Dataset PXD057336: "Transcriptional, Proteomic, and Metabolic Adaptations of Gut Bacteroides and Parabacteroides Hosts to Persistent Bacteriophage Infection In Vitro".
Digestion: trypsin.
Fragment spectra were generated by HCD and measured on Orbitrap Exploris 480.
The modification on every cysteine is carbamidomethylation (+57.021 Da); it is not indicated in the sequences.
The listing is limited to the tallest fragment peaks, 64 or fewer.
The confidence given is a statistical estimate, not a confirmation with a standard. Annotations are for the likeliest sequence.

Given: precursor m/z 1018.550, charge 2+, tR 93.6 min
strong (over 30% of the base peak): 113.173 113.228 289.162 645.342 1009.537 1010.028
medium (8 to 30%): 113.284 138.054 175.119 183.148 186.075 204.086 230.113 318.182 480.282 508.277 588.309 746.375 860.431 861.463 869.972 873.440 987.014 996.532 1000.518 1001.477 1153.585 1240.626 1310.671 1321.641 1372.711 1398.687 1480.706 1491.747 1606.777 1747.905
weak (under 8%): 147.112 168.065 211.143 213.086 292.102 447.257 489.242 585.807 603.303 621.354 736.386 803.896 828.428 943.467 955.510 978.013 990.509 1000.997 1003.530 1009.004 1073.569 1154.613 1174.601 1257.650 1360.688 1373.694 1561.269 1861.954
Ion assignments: {"y1": 175.119, "y2": 289.162, "a5": 480.282, "y4": 489.242, "b5": 508.277, "y10 2+": 585.807, "b6": 621.354, "y5": 645.342, "y16-NH3 2+": 861.463, "y16 2+": 869.972, "y7": 873.440, "y8-NH3": 943.467, "precursor-H2O 2+": 1009.537, "precursor-NH3 2+": 1010.028, "y9": 1073.569, "y10-NH3": 1153.585, "y11-NH3": 1240.626, "y11": 1257.650, "y13-NH3": 1398.687, "b17": 1747.905, "b18": 1861.954}
Possible identities:
  (pyro)-QSVPILGTSPISIDRAENR (0.45)
  (pyro)-QSVPILGTSPLSIDRAENR (0.45)
Neutral mass: 2035.085 Da
Likely co-fragmented peptide: FGILDGLM(ox)TTVHSTTATQK/2 at m/z 1019.02, with y1 147.112, b3 318.182, y4 447.257, y7 736.386, y11 1174.601, y12 1321.641, y14 1491.747, y15 1606.777